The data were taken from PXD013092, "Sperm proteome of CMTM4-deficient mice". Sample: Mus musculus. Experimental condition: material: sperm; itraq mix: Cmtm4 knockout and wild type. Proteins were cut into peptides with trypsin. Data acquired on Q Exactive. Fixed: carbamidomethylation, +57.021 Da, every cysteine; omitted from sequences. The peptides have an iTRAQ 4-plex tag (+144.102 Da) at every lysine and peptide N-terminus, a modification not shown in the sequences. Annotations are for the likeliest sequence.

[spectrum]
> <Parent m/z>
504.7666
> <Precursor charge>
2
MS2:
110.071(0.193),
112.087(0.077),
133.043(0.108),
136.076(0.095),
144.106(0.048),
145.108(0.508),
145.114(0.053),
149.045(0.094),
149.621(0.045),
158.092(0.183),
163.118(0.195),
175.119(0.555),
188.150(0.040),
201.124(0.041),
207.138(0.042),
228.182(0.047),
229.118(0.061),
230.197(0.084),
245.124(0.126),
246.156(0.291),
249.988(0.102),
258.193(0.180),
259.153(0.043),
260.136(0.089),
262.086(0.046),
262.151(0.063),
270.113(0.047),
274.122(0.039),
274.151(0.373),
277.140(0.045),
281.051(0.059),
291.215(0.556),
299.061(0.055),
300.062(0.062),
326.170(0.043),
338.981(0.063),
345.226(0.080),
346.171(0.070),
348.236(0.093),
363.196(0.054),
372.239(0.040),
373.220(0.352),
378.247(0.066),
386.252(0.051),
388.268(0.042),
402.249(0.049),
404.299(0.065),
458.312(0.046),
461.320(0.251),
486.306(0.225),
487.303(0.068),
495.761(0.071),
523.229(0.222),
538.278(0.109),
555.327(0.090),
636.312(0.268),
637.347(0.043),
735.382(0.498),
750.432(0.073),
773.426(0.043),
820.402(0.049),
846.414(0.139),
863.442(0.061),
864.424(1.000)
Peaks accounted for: 175.119 [y1 +R] | 262.151 [y2 +S] | 363.196 [y3 +T] | 523.229 [y4 +C] | 636.312 [y5 +I] | 735.382 [y6 +V] | 274.151 [b1 +E] | 373.220 [b2 +V] | 486.306 [b3 +I] | 158.092 [y1-NH3] | 245.124 [y2-NH3] | 346.171 [y3-NH3] | 246.156 [a1] | 345.226 [a2] | 458.312 [a3] | 495.761 [precursor-H2O²⁺] | 112.087 [R-NH3 immonium] | 133.043 [C(cam) immonium] | 145.108 [cleaved tag]
Call: EVICTSR
ID confidence: 99%
PTMs: only the fixed ones
Chemical formula: C38[13C]3H73N12[15N]O14S
Monoisotopic mass: 1007.5192 Da
Precursor error: -0.5 ppm
Matched intensity: 46%
Bond coverage: 6 of 6
Protein: U6 snRNA-associated Sm-like protein LSm4 (Lsm4, Q9QXA5)
Taxon: Mus musculus
Measured neutral mass: 1007.519 Da
Residues the ladder does not order: none